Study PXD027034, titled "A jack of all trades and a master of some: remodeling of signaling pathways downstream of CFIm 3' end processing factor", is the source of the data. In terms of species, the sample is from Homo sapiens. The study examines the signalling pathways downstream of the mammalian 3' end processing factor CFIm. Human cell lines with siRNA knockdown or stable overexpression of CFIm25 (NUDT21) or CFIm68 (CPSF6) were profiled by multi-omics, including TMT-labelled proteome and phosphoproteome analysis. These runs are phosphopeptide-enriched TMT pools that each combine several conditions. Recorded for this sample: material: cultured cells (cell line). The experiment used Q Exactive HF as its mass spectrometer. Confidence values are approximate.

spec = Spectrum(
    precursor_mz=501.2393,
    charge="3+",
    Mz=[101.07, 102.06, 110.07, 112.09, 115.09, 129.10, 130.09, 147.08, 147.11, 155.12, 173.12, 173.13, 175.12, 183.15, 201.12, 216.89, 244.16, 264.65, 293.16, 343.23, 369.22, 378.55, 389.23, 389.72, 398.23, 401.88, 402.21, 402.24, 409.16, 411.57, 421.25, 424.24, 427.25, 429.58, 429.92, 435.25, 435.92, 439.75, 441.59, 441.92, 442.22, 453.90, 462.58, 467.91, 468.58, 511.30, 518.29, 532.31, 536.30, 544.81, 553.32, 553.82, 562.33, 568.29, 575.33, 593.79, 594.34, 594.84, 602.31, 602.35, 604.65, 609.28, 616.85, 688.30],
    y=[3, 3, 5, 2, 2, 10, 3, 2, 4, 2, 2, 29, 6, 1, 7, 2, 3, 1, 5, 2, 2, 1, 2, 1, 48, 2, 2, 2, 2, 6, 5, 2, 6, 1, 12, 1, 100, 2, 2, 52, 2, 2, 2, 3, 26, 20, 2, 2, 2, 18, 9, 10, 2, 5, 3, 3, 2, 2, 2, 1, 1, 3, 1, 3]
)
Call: unidentified
Observed mass: 1500.696 Da